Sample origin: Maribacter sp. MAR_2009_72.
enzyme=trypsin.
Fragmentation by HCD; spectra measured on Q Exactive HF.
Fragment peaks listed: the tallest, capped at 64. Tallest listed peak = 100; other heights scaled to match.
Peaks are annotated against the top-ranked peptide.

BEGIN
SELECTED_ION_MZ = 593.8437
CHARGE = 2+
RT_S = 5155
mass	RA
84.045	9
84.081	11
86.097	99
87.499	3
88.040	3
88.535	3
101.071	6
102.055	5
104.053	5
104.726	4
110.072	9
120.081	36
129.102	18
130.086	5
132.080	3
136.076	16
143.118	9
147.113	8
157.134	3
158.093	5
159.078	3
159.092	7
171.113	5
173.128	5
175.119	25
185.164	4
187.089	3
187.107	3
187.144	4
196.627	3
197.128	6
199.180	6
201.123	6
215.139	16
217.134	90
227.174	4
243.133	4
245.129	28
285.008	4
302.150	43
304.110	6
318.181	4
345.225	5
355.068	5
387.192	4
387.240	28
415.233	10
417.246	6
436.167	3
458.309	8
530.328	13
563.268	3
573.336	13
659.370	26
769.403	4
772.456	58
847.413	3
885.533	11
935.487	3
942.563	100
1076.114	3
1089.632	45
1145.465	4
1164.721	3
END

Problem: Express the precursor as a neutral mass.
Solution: Applying (m/z − 1.00728) × 2 yields 1185.673 Da.

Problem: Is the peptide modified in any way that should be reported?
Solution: No.

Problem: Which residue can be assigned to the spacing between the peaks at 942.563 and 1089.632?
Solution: That is a gap of 147.069, so it matches phenylalanine (F) (residue mass 147.068).

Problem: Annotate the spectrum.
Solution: 175.119: y1; 417.246: y3; 530.328: y4; 659.370: y5; 772.456: y6; 885.533: y7; 942.563: y8; 1089.632: y9; 245.129: b2; 302.150: b3; 415.233: b4; 158.093: y1-17; 217.134: a2; 387.240: a4; 143.118: int GI-28; 171.113: int GI; 199.180: int IL-28; 215.139: int LE-28; 227.174: int IL; 243.133: int LE; 318.181: int FGI; 84.045: imm. E-18; 86.097: imm. L/I; 102.055: imm. E; 120.081: imm. F

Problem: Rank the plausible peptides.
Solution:
#1 PFGILELLER, 99%

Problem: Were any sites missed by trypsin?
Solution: Count: 0.

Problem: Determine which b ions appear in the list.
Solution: b2, b3 and b4.

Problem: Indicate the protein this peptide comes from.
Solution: Bifunctional protein FolD (folD, A0A1H4NEN8, Maribacter dokdonensis), residues 141 to 150; it is shared, with other genes numbering 1.

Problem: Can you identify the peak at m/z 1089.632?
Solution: The ion y9 gives the peak at m/z 1089.632; it corresponds to the last 9 residues (FGILELLER), charge 1+.